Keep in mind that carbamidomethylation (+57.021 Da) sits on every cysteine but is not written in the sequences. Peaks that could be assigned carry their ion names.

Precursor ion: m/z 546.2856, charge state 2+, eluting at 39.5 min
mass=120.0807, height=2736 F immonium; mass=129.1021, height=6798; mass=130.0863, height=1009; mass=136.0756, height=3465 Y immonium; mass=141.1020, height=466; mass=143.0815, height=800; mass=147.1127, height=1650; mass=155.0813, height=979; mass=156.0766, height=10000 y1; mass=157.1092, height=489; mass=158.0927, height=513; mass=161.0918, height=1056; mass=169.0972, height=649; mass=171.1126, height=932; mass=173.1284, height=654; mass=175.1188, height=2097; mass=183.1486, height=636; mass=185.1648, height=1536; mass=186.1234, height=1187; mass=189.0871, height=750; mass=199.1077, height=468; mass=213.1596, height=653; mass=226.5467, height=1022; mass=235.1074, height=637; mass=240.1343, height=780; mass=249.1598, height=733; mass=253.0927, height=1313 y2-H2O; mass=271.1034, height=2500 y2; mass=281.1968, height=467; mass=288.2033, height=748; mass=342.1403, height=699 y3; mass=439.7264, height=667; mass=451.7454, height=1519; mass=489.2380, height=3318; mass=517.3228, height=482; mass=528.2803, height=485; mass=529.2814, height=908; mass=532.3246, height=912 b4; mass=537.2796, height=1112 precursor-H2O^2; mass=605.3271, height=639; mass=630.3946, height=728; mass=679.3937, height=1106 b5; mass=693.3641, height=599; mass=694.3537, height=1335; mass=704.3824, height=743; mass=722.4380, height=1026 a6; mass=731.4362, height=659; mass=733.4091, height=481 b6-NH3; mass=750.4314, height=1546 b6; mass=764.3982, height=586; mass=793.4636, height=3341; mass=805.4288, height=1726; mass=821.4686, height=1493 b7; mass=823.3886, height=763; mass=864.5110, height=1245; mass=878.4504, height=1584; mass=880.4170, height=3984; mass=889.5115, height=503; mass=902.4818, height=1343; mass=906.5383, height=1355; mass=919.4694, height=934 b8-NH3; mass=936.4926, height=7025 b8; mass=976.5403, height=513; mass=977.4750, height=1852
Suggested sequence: RIYVFAADH
Confidence: 0.99
Next best: nothing close
Calculated monoisotopic mass: 1090.5560 Da | Error: +0.6 ppm | Share of listed intensity explained: 38% | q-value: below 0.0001 | Protein match: Nicotinate-nucleotide--dimethylbenzimidazole phosphoribosyltransferase (cobT, H9UE14) | Organism: Fervidobacterium pennivorans | Stretches of unproven order: R1-V4

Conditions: The sample was obtained from Fervidobacterium pennivorans DSM 9078. Sample conditions: strain: DSM 9078; genome: CP003260. enzyme=trypsin. Which instrument? Orbitrap Exploris 480.